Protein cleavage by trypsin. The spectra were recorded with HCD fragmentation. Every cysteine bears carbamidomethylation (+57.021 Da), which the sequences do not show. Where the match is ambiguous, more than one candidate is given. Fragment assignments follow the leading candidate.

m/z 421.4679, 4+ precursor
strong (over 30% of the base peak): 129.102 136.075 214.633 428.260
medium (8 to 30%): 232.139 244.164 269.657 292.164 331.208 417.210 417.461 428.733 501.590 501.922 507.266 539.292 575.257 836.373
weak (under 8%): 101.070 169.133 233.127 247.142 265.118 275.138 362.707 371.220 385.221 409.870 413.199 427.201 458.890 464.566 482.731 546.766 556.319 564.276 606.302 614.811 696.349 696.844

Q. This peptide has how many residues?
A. 14 residues.

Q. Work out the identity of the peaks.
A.
232.14,y2 +GR
331.21,y3 +V
428.26,y4 +P
214.63,y4++
556.32,y5 +Q
371.22,y7++ +GK
428.73,y8++ +N[Deamidated]
614.81,y11++ +EDK
696.35,y12++ +Y
464.57,y12+++
507.27,y13+++ +K
292.16,b2 +YK
539.29,y5-NH3
362.71,y7-NH3++
606.30,y11-NH3++
275.14,b2-NH3
417.21,p-NH3++++
101.07,immonium Q
136.08,immonium Y
417.46,p-NH3++++ M+1

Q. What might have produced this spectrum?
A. {"YKYEDKN[Deamidated]GKQPVGR": "almost certain"}

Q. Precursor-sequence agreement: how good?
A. Compared with the calculated m/z (421.4679), the error amounts to +0.1 ppm.

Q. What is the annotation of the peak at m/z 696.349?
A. m/z 696.349 = y12++; the last 12 residues (YEDKNGKQPVGR), charge 2+.

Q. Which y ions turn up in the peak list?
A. y2, y3, y4, y5, y7, y8, y11, y12 and y13.

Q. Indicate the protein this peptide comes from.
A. Aldo-keto reductase family 7 member A3 (AKR7A3, O95154), residues 209 to 222.